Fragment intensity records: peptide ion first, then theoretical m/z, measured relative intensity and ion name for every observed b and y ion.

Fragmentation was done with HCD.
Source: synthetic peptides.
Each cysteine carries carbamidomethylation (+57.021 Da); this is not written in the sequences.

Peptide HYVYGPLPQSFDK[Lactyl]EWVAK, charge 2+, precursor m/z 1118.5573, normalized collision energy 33
• 147.113 144 y1
• 218.150 255 y2
• 301.130 999 b2
• 317.218 65 y3
• 400.198 291 b3
• 503.298 99 y4
• 563.261 116 b4
• 620.283 58 b5
• 830.420 200 b7
• 832.456 68 y6
• 1406.695 125 y11

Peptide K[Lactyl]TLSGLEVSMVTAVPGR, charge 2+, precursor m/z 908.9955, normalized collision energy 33
• 175.119 161 y1
• 302.171 534 b2
• 329.193 213 y3
• 415.255 33 b3
• 428.262 36 y4
• 499.299 32 y5
• 600.346 69 y6
• 609.326 41 b11++
• 658.356 35 y13++
• 699.415 45 y7
• 758.414 999 y15++
• 793.429 155 b15++
• 801.435 34 b7
• 830.455 38 y8
• 917.487 150 y9
• 1016.556 102 y10
• 1145.598 124 y11
• 1258.682 39 y12
• 1315.704 131 y13
• 1402.736 203 y14
• 1515.820 871 y15
• 1585.851 61 b15

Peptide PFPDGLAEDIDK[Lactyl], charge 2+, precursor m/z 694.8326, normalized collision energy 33
• 245.128 304 b2
• 334.161 63 y2
• 447.245 25 y3
• 457.208 16 b4
• 562.272 42 y4
• 572.772 322 y10++
• 627.314 28 b6
• 646.306 58 y11++
• 691.314 99 y5
• 762.352 162 y6
• 875.436 53 y7
• 932.457 343 y8
• 1047.484 277 y9
• 1144.537 999 y10
• 1291.605 57 y11

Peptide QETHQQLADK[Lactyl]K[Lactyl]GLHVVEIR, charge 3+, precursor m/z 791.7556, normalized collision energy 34
• 175.119 999 y1
• 288.203 686 y2
• 376.724 448 y6++
• 417.246 218 y3
• 496.215 152 b4
• 516.314 507 y4
• 615.382 561 y5
• 624.274 155 b5
• 752.441 678 y6
• 754.925 204 y12++
• 922.547 817 y8
• 939.526 200 y15++
• 1122.663 251 y9
• 1251.596 194 b10

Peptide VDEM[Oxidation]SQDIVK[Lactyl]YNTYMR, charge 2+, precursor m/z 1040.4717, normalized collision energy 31
• 175.119 186 y1
• 215.103 129 b2
• 306.159 179 y2
• 344.145 246 b3
• 469.223 145 y3
• 491.181 255 b4
• 570.270 185 y4
• 578.213 20 b5
• 684.313 466 y5
• 706.271 21 b6
• 821.298 248 b7
• 847.377 758 y6
• 934.382 60 b8
• 1033.451 60 b9
• 1047.493 999 y7
• 1146.561 634 y8
• 1233.567 7 b10
• 1259.645 130 y9
• 1374.672 257 y10
• 1396.630 8 b11
• 1502.731 116 y11
• 1589.763 143 y12

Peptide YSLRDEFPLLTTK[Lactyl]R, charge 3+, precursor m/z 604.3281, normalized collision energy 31
• 175.119 999 y1
• 251.103 12 b2
• 375.235 50 y2
• 450.779 81 y7++
• 476.283 93 y3
• 504.743 154 b8++
• 524.313 34 y8++
• 577.330 297 y4
• 617.827 6 b10++
• 635.315 31 b5
• 646.348 19 y10++
• 668.351 4 b11++
• 690.414 508 y5
• 764.357 180 b6
• 780.941 11 y12++
• 803.499 83 y6
• 824.457 46 y13++
• 900.551 67 y7
• 911.426 312 b7
• 1008.479 7 b8
• 1121.563 70 b9
• 1234.647 5 b10

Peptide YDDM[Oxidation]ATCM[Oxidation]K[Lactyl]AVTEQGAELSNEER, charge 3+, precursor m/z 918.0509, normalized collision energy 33
• 175.119 345 y1
• 304.162 210 y2
• 547.247 173 y4
• 634.279 452 y5
• 747.363 431 y6
• 876.406 456 y7
• 947.443 188 y8
• 1004.464 999 y9
• 1132.523 395 y10
• 1261.566 261 y11
• 1362.613 390 y12

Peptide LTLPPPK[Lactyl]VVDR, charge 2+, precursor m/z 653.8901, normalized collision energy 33
• 175.119 280 y1
• 215.139 119 b2
• 290.146 59 y2
• 389.214 18 y3
• 393.229 172 y6++
• 441.756 731 y7++
• 488.283 26 y4
• 490.282 999 y8++
• 546.824 23 y9++
• 688.399 23 y5
• 785.452 282 y6
• 882.504 461 y7
• 979.557 795 y8
• 1092.641 62 y9
• 1193.689 12 y10

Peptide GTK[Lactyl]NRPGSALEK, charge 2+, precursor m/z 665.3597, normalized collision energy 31
• 147.113 999 y1
• 159.076 84 b2
• 276.155 525 y2
• 359.193 220 b3
• 389.239 225 y3
• 392.209 31 b7++
• 435.725 34 b8++
• 460.277 85 y4
• 471.244 253 b9++
• 473.235 47 b4
• 486.267 13 y9++
• 527.786 146 b10++
• 547.309 24 y5
• 586.325 179 y10++
• 592.307 78 b11++
• 604.330 33 y6
• 629.337 328 b5
• 636.849 89 y11++
• 701.383 310 y7
• 783.411 51 b7
• 857.484 87 y8
• 870.443 103 b8
• 941.480 354 b9
• 971.527 163 y9
• 1054.564 533 b10
• 1171.643 61 y10
• 1183.607 559 b11